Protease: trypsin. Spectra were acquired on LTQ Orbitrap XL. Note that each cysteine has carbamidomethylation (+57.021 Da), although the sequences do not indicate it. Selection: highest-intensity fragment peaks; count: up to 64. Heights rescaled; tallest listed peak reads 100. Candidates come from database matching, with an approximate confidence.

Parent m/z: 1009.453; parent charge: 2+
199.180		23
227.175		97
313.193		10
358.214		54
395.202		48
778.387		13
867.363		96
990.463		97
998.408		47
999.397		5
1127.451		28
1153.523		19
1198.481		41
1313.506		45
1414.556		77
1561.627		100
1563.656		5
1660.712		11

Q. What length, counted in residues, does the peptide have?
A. Its length is 17 residues.

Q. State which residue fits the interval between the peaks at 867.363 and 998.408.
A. It works out to 131.045, which fits methionine (M) (residue mass 131.040).

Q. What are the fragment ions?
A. 1561.63 -> y13, 227.18 -> b2, 867.36 -> y7, 1414.56 -> y12, 358.21 -> b3, 395.20 -> y3, 998.41 -> y8, 1313.51 -> y11, 1198.48 -> y10, 1127.45 -> y9, 199.18 -> a2

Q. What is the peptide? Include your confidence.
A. LLMVFTDAEMPEMDGYR, 99%

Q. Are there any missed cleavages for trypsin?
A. The peptide contains none.

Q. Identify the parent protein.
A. CheV-like chemotaxis protein (PP_2128, Q88L09), residues 232 to 248.

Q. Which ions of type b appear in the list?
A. b2 and b3.